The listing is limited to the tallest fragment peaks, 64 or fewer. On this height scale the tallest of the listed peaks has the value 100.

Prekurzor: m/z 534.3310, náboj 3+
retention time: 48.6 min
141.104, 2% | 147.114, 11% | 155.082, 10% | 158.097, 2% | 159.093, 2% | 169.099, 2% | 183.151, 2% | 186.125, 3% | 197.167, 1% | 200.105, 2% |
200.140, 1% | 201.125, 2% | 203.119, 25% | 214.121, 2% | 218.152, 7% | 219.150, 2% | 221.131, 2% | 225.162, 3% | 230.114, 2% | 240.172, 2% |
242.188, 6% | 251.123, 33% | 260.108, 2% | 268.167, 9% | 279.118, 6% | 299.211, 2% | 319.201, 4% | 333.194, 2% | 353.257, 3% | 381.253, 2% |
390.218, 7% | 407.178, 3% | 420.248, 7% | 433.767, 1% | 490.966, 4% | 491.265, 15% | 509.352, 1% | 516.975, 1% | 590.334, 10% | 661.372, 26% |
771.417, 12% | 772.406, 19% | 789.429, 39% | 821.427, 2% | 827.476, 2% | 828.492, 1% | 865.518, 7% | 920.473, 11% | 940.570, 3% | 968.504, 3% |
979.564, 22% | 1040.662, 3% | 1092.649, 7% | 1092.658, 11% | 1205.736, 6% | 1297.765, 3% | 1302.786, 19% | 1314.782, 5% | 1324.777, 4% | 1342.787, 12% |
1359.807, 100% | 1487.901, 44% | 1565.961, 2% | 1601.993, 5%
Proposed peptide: LKGPLLNK(cam)FLTTAK [0.70]; alternatively anything else [0.30]
Measured neutral mass: 1599.971 Da
Peak assignments:
mz,ion
147.114,y(1)
218.152,y(2)
319.201,y(3)
420.248,y(4)
865.518,y(7)
979.564,y(8)
1092.649,y(9)
1205.736,y(10)
1302.786,y(11)
1359.807,y(12)
1487.901,y(13)
242.188,b(2)
299.211,b(3)
509.352,b(5)
200.140,y(2)-H2O
201.125,y(2)-NH3
1342.787,y(12)-NH3
225.162,b(2)-NH3
141.104,b(3)-H2O^2
155.082,internal GP
186.125,internal KG
268.167,internal GPL
333.194,internal K(cam)F
381.253,internal GPLL

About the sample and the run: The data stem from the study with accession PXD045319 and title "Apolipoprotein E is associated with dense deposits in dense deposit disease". Sample: Homo sapiens. The sample: material: laser-microdissected glomeruli (FFPE kidney biopsy); clinical group: C3 glomerulonephritis. The protein sample was treated with trypsin for digestion.